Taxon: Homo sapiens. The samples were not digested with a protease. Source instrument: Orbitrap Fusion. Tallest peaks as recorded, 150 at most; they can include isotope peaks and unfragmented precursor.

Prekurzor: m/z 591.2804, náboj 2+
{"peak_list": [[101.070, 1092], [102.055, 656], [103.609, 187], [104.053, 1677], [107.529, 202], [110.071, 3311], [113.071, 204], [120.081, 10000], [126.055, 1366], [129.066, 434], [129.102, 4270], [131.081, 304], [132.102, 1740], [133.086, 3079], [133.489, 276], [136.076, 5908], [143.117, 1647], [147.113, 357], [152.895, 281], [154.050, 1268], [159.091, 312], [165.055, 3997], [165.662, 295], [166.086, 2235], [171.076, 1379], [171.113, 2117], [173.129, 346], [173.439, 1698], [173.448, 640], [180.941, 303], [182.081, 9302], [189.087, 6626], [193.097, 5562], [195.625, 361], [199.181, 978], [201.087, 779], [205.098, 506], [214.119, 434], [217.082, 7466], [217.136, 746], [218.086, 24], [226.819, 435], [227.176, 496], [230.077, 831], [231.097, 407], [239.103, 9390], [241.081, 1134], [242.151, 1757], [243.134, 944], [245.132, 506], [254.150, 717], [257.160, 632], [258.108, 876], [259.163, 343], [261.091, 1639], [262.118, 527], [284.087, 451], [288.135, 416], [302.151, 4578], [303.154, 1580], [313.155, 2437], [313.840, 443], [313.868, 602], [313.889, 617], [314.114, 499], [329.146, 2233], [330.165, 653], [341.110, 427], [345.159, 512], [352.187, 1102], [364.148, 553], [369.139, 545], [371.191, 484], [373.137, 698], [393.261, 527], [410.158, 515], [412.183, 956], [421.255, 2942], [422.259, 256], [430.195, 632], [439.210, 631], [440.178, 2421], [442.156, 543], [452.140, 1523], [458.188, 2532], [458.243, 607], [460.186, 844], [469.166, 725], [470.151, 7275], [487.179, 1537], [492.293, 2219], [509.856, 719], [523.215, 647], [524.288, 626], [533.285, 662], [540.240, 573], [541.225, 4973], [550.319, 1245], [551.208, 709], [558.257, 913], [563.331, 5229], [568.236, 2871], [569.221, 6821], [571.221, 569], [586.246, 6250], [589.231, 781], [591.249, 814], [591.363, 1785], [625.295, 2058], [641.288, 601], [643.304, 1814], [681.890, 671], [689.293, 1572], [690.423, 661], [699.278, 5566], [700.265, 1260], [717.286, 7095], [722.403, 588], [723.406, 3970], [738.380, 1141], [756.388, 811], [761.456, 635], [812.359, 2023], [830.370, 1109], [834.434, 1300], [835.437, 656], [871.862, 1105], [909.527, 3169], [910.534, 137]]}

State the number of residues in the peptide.
11 residues in total.

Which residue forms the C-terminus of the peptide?
Y = tyrosine.

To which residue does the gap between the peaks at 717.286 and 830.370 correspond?
The residue matching the gap of 113.084 is leucine or isoleucine (L/I), residue mass 113.084.

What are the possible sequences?
QEDGGVMIIGY
Confidence: confident, 99%
Not ruled out: nothing close

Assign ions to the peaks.
mz,ion
101.070,a1
102.055,imm. E
104.053,imm. M
136.076,imm. Y
182.081,y1
214.119,internal GGV
230.077,internal DGG
239.103,y2
241.081,b2-NH3
258.108,b2
288.135,internal GVM
329.146,internal DGGV
345.159,internal GGVM
352.187,y3
373.137,b3
469.166,b5-H2O
470.151,b5-NH3
487.179,b5
568.236,b6-H2O
569.221,b6-NH3
586.246,b6
689.293,a7
699.278,b7-H2O
700.265,b7-NH3
717.286,b7
812.359,b8-H2O
830.370,b8

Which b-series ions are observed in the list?
b2, b3, b5, b6, b7 and b8.

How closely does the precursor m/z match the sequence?
The m/z calculates to 591.2790, so the error is +2.4 ppm.

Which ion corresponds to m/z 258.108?
mz=258.108; ion=b2; description=the first 2 residues (QE), charge 1+

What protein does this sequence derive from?
Transcriptional regulator ATRX (ATRX, P46100), residues 1673 to 1683.